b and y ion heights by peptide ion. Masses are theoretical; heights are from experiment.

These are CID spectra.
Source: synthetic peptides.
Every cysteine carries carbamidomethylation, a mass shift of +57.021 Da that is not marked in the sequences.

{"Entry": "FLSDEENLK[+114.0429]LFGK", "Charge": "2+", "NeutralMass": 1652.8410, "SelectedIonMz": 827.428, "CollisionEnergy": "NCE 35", "moz": [261.1598, 348.1918, 351.2027, 463.2187, 464.2867, 531.8007, 592.2613, 596.3220, 653.8355, 697.3515, 706.4246, 721.3039, 753.8936, 754.3750, 819.5087, 835.3469, 933.5516, 948.4309, 1062.5942, 1190.5688, 1191.6368, 1303.6528, 1306.6637, 1393.6958, 1450.7213, 1507.7427], "intensity": [7, 3, 30, 8, 49, 2, 5, 5, 8, 100, 47, 7, 13, 4, 13, 2, 29, 16, 28, 34, 31, 21, 13, 36, 26, 6], "annotation": ["b2+", "b3+", "y3+", "b4+", "y4+", "y8++", "b5+", "y9++", "y10++", "y11++", "y5+", "b6+", "y12++", "b12++", "y6+", "b7+", "y7+", "b8+", "y8+", "b9+", "y9+", "b10+", "y10+", "y11+", "b11+", "b12+"]}

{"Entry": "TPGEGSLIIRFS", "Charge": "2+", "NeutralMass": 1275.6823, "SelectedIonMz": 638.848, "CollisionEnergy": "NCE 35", "moz": [199.1077, 253.1183, 256.1292, 374.7394, 385.1718, 409.2194, 418.2554, 442.1932, 446.7662, 511.2875, 512.7929, 522.3035, 529.2253, 539.7982, 586.3271, 588.3246, 642.3093, 748.4716, 755.3934, 835.5036, 868.4775, 892.5251, 1021.5677, 1024.5786, 1078.5891, 1171.6470, 1175.6418], "intensity": [5, 5, 5, 4, 18, 31, 3, 5, 2, 10, 37, 47, 14, 12, 37, 100, 2, 35, 18, 20, 16, 61, 10, 6, 26, 1, 1], "annotation": ["b2+", "y2+", "b3+", "y6++", "b4+", "y3+", "y7++", "b5+", "y8++", "y9++", "b10++", "y4+", "b6+", "y10++", "b11++", "y11++", "b7+", "y6+", "b8+", "y7+", "b9+", "y8+", "y9+", "b10+", "y10+", "b11+", "y11+"]}

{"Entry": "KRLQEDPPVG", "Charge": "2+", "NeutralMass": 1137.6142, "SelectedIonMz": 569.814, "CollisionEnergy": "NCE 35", "moz": [272.1605, 369.2133, 482.7642, 484.2402, 532.2984, 655.3886, 770.4155, 867.4683], "intensity": [7, 100, 4, 2, 22, 2, 93, 2], "annotation": ["y3+", "y4+", "b8++", "y5+", "b9++", "b5+", "b6+", "b7+"]}